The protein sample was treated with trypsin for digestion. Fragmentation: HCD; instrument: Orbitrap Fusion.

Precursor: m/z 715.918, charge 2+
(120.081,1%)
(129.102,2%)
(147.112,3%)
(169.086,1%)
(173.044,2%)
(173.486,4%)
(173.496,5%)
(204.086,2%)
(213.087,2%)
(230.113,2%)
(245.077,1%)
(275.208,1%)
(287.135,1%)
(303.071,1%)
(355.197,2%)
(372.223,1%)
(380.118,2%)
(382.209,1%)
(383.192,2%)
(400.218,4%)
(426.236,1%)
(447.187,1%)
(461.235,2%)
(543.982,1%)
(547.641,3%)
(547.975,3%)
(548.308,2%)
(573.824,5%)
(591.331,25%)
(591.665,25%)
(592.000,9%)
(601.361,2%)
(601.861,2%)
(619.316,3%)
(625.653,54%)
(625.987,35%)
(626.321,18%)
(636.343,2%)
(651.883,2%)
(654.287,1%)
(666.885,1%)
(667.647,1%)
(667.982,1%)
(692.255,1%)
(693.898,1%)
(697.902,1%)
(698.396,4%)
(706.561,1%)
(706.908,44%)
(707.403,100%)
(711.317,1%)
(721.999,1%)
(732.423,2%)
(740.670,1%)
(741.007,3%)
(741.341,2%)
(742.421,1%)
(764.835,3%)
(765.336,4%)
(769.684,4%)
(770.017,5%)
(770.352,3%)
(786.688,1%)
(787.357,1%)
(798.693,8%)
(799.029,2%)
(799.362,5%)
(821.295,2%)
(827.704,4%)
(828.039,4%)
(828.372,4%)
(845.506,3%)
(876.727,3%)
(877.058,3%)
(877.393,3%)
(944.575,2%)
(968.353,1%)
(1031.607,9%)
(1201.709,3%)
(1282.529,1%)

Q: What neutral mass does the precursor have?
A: A neutral mass of 1429.821 Da follows from (m/z − 1.00728) × 2.

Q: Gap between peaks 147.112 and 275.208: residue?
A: The match is lysine (K): gap 128.096, residue mass 128.095.

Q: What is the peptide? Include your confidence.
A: QTGISVLNTEIKK
Match probability: 99%

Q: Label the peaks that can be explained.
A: y1 147.112, y2 275.208, y6 732.423, y7 845.506, y8 944.575, y9 1031.607, y11 1201.709, y11++ 601.361, y12++ 651.883, b2 230.113, b3 287.135, b4 400.218, y1-H2O 129.102, b2-NH3 213.087, b4-H2O 382.209, b4-NH3 383.192, a4 372.223, prec-H2O++ 706.908, prec-NH3++ 707.403, y11++ 13C 601.861